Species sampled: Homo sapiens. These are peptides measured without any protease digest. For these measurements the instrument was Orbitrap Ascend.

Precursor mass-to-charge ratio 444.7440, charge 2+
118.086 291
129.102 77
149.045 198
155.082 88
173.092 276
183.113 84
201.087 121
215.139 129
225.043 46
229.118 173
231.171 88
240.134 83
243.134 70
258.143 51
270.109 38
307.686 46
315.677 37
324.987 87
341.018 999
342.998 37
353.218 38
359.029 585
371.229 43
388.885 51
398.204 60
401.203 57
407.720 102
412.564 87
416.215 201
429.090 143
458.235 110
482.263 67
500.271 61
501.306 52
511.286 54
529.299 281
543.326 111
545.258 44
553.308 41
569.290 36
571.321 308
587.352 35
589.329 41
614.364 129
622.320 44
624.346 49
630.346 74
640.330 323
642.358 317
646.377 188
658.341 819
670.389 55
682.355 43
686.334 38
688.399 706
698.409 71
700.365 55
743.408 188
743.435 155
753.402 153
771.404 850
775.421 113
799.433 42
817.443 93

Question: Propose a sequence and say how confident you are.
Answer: AETRLAEV
Est. probability: 99%

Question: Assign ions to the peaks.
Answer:
118.086,y1+
173.092,a2+
201.087,b2+
229.118,y2-H2O+
458.235,b4+
543.326,a5+
553.308,b5-H2O+
571.321,b5+
587.352,y5+
614.364,a6+
624.346,b6-H2O+
642.358,b6+
670.389,y6-H2O+
688.399,y6+
743.408,a7+
771.404,b7+
799.433,y7-H2O+
817.443,y7+

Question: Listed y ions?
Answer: y1, y5, y6 and y7.